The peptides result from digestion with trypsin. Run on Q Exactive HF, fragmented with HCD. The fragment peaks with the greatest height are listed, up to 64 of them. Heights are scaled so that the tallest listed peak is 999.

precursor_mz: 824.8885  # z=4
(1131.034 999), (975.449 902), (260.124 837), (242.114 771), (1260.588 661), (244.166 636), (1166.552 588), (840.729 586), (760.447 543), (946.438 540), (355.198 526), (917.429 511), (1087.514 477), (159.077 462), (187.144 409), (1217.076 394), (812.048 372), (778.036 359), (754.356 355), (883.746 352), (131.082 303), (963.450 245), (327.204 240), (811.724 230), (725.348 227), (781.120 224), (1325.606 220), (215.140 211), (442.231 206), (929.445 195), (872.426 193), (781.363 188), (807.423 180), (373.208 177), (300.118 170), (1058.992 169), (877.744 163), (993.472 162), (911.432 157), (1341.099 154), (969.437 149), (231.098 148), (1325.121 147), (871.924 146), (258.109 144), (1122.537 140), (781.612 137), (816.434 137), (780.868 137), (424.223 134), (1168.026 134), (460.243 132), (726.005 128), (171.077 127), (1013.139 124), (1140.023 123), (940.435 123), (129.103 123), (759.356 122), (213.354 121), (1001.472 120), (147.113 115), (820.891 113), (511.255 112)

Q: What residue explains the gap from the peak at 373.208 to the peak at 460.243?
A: Spacing 87.035 -> serine (S), residue mass 87.032.

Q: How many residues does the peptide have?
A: 31 amino acid residues.

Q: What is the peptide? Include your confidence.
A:
1. SATLSSTESTASGMQDEVRAVGEEQRSEEPK (99%)

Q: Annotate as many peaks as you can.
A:
| m/z | ion |
|---|---|
| 1131.034 | y20++ |
| 975.449 | b28+++ |
| 260.124 | b3 |
| 242.114 | b3-H2O |
| 1260.588 | y23++ |
| 244.166 | y2 |
| 1166.552 | y21++ |
| 840.729 | y23+++ |
| 946.438 | y26+++ |
| 355.198 | b4-H2O |
| 917.429 | y25+++ |
| 1087.514 | y19++ |
| 159.077 | b2 |
| 187.144 | internal TL-CO |
| 1217.076 | y22++ |
| 778.036 | y21+++ |
| 754.356 | y20+++ |
| 883.746 | y24+++ |
| 131.082 | a2 |
| 811.724 | y22+++ |
| 725.348 | y19+++ |
| 215.140 | internal TL |
| 442.231 | b5-H2O |
| 929.445 | y16++ |
| 807.423 | y14++ |
| 373.208 | b4 |
| 1058.992 | y18++ |
| 993.472 | y17++ |
| 231.098 | internal TE |
| 1325.121 | y24++ |
| 258.109 | internal EQ |
| 460.243 | b5 |
| 1013.139 | y28+++ |
| 129.103 | y1-H2O |
| 759.356 | b8-H2O |
| 147.113 | y1 |

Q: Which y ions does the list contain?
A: y1, y2, y14, y16, y17, y18, y19, y20, y21, y22, y23, y24, y25, y26 and y28.

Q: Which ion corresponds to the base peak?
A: m/z 1131.034 is y20++: the last 20 residues (SGMQDEVRAVGEEQRSEEPK), charge 2+.